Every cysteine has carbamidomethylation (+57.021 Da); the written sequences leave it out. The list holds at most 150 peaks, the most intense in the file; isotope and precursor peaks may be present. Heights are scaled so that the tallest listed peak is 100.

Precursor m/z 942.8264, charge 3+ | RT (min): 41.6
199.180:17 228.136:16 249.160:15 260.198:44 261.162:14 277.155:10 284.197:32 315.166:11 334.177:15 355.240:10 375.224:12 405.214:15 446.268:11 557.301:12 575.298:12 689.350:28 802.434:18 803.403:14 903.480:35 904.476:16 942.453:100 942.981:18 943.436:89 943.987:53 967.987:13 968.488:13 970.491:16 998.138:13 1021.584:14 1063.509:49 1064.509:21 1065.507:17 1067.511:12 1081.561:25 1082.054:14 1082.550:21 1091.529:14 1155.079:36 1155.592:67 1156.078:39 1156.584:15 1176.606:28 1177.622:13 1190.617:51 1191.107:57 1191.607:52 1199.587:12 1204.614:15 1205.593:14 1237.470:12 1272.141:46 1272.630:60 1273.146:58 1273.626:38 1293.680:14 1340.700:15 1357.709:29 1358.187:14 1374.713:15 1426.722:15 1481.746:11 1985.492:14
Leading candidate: LGIYAFNIRPNDLYLCTLNEADLK 99%
Mods: only the fixed ones; Molecular formula: C128H200N32O38S; Calculated monoisotopic mass: 2825.4422 Da; Error: +5.4 ppm; Bond coverage: 16 of 23; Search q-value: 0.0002; Observed mass: 2825.457 Da
Assigned peaks:
260.20,y2+
375.22,y3+
446.27,y4+
575.30,y5+
689.35,y6+
802.43,y7+
903.48,y8+
1063.51,y9+
1176.61,y10+
967.99,y16++
1081.56,y18++
1155.08,y19++
1190.62,y20++
1272.14,y21++
284.20,b3+
1374.71,b12+
1340.70,b23++
557.30,y5-H2O+
1357.71,b12-NH3+
228.14,int NI
249.16,int IY-CO
277.16,int IY
334.18,int GIY
405.21,int GIYA
904.48,y8+ 13C
968.49,y16++ 13C
1064.51,y9+ 13C
1065.51,y9+ 13C2
1082.05,y18++ 13C
1082.55,y18++ 13C2

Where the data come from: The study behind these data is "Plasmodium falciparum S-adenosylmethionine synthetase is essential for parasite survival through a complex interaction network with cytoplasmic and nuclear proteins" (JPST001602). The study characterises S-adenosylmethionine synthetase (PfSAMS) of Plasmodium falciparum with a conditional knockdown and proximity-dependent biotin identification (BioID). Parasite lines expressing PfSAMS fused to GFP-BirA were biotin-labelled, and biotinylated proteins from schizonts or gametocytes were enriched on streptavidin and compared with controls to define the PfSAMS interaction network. Experimental condition: organism: Plasmodium falciparum; strain: NF54; extract: streptavidin pull-down of biotinylated proteins; method: nanoLC-MS/MS Orbitrap Exploris 480 DDA positive mode. Proteins were cut into peptides with trypsin. Frag. method: HCD.